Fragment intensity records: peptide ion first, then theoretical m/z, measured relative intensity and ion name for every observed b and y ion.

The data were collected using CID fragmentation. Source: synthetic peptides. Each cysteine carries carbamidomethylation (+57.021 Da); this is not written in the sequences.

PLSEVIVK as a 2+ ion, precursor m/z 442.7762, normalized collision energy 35
147.113 = 3% <y(1)>
211.144 = 19% <b(2)>
246.181 = 4% <y(2)>
298.176 = 3% <b(3)>
359.265 = 2% <y(3)>
427.219 = 3% <b(4)>
458.334 = 5% <y(4)>
526.287 = 4% <b(5)>
587.376 = 4% <y(5)>
639.371 = 6% <b(6)>
674.408 = 100% <y(6)>
738.440 = 3% <b(7)>
787.492 = 17% <y(7)>

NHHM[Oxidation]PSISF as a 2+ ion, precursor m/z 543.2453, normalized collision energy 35
166.086 = 8% <y(1)>
252.109 = 8% <b(2)>
253.118 = 42% <y(2)>
360.648 = 11% <b(6) 2+>
366.202 = 4% <y(3)>
389.168 = 7% <b(3)>
417.190 = 36% <b(7) 2+>
453.234 = 5% <y(4)>
460.706 = 100% <b(8) 2+>
486.224 = 6% <y(8) 2+>
536.203 = 32% <b(4)>
550.287 = 13% <y(5)>
633.256 = 4% <b(5)>
697.323 = 7% <y(6)>
720.288 = 8% <b(6)>
833.372 = 45% <b(7)>
834.381 = 25% <y(7)>
920.404 = 5% <b(8)>

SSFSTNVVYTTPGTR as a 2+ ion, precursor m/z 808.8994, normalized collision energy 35
333.188 = 1% <y(3)>
430.241 = 75% <y(4)>
531.289 = 55% <y(5)>
624.262 = 3% <b(6)>
632.336 = 47% <y(6)>
648.333 = 2% <y(12) 2+>
721.867 = 8% <y(13) 2+>
723.331 = 31% <b(7)>
795.400 = 89% <y(7)>
822.399 = 15% <b(8)>
894.468 = 100% <y(8)>
985.463 = 17% <b(9)>
993.536 = 17% <y(9)>
1086.510 = 23% <b(10)>
1107.579 = 16% <y(10)>
1187.558 = 23% <b(11)>
1208.627 = 7% <y(11)>
1295.659 = 5% <y(12)>
1442.727 = 2% <y(13)>

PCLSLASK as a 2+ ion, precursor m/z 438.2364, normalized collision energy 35
147.113 = 5% <y(1)>
234.145 = 12% <y(2)>
258.091 = 42% <b(2)>
305.182 = 7% <y(3)>
371.175 = 14% <b(3)>
389.710 = 6% <y(7) 2+>
418.266 = 21% <y(4)>
458.207 = 3% <b(4)>
505.298 = 31% <y(5)>
571.291 = 6% <b(5)>
618.382 = 100% <y(6)>
642.328 = 7% <b(6)>
729.360 = 6% <b(7)>
778.413 = 50% <y(7)>

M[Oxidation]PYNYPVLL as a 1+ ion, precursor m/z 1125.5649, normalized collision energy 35
344.254 = 2% <y(3)>
408.159 = 3% <b(3)>
441.307 = 29% <y(4)>
522.202 = 11% <b(4)>
604.370 = 30% <y(5)>
685.265 = 100% <b(5)>
718.413 = 16% <y(6)>
782.318 = 3% <b(6)>
881.477 = 35% <y(7)>
978.529 = 4% <y(8)>
994.470 = 76% <b(8)>

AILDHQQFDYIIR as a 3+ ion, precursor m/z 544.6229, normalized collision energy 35
185.128 = 4% <b(2)>
288.203 = 2% <y(2)>
401.287 = 3% <y(3)>
403.711 = 3% <b(7) 2+>
413.239 = 1% <b(4)>
477.756 = 5% <y(7) 2+>
534.759 = 5% <b(9) 2+>
564.350 = 5% <y(4)>
610.315 = 1% <y(9) 2+>
616.291 = 3% <b(10) 2+>
667.828 = 6% <y(10) 2+>
679.377 = 6% <y(5)>
724.370 = 100% <y(11) 2+>
806.416 = 2% <b(7)>
826.446 = 3% <y(6)>

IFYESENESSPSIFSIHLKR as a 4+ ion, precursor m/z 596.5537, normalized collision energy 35
175.119 = 2% <y(1)>
261.160 = 16% <b(2)>
300.852 = 1% <y(7) 3+>
333.724 = 1% <y(5) 2+>
377.240 = 2% <y(6) 2+>
399.908 = 47% <y(10) 3+>
416.298 = 3% <y(3)>
424.223 = 5% <b(3)>
428.919 = 13% <y(11) 3+>
450.774 = 7% <y(7) 2+>
457.930 = 9% <y(12) 3+>
500.944 = 13% <y(13) 3+>
507.316 = 23% <y(8) 2+>
538.958 = 27% <y(14) 3+>
550.832 = 17% <y(9) 2+>
553.357 = 29% <y(4)>
581.972 = 21% <y(15) 3+>
640.298 = 4% <b(5)>
642.875 = 52% <y(11) 2+>
666.441 = 5% <y(5)>
686.391 = 100% <y(12) 2+>
708.352 = 52% <y(18) 3+>
750.912 = 29% <y(13) 2+>
753.473 = 11% <y(6)>
757.374 = 10% <y(19) 3+>
769.340 = 12% <b(6)>
807.934 = 10% <y(14) 2+>
883.383 = 5% <b(7)>
900.541 = 5% <y(7)>
915.971 = 3% <y(16) 2+>
1012.426 = 5% <b(8)>
1013.625 = 3% <y(8)>
1099.458 = 2% <b(9)>

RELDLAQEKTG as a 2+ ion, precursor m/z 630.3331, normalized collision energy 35
286.151 = 3% <b(2)>
305.182 = 10% <y(3)>
349.695 = 4% <b(6) 2+>
399.235 = 5% <b(3)>
413.725 = 2% <b(7) 2+>
434.225 = 6% <y(4)>
478.246 = 4% <b(8) 2+>
514.262 = 86% <b(4)>
542.293 = 9% <b(9) 2+>
552.283 = 1% <y(10) 2+>
562.283 = 60% <y(5)>
592.817 = 100% <b(10) 2+>
698.383 = 39% <b(6)>
746.404 = 33% <y(7)>
826.442 = 61% <b(7)>
861.431 = 2% <y(8)>
955.484 = 88% <b(8)>
974.515 = 1% <y(9)>
1083.579 = 31% <b(9)>
1103.558 = 1% <y(10)>

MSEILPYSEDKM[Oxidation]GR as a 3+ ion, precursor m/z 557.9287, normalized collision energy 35
219.080 = 8% <b(2)>
254.139 = 1% <y(4) 2+>
348.122 = 7% <b(3)>
461.206 = 7% <b(4)>
501.221 = 2% <y(8) 2+>
507.271 = 2% <y(4)>
549.748 = 27% <y(9) 2+>
574.291 = 4% <b(5)>
606.290 = 47% <y(10) 2+>
662.832 = 40% <y(11) 2+>
727.353 = 81% <y(12) 2+>
770.869 = 100% <y(13) 2+>

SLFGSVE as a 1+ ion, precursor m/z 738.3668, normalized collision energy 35
247.129 = 2% <y(2)>
334.161 = 2% <y(3)>
348.192 = 2% <b(3)>
391.182 = 22% <y(4)>
405.213 = 10% <b(4)>
492.245 = 33% <b(5)>
538.251 = 84% <y(5)>
591.314 = 100% <b(6)>

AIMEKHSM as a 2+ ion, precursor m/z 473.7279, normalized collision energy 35
150.058 = 3% <y(1)>
185.128 = 22% <b(2)>
237.090 = 15% <y(2)>
316.169 = 6% <b(3)>
355.686 = 8% <b(6) 2+>
374.149 = 15% <y(3)>
381.667 = 100% <y(6) 2+>
399.202 = 30% <b(7) 2+>
438.209 = 15% <y(7) 2+>
445.212 = 7% <b(4)>
502.244 = 15% <y(4)>
573.307 = 3% <b(5)>
631.287 = 29% <y(5)>
710.365 = 3% <b(6)>
762.327 = 87% <y(6)>
797.397 = 5% <b(7)>

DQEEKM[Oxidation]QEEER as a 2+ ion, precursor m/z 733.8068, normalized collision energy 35
244.093 = 13% <b(2)>
304.162 = 40% <y(2)>
373.135 = 13% <b(3)>
433.204 = 27% <y(3)>
502.178 = 20% <b(4)>
547.743 = 20% <y(8) 2+>
562.247 = 13% <y(4)>
612.264 = 27% <y(9) 2+>
676.293 = 100% <y(10) 2+>
690.305 = 33% <y(5)>
777.308 = 7% <b(6)>
837.341 = 60% <y(6)>
965.436 = 40% <y(7)>
1034.410 = 20% <b(8)>
1094.478 = 27% <y(8)>
1163.452 = 20% <b(9)>
1223.521 = 13% <y(9)>
1292.495 = 13% <b(10)>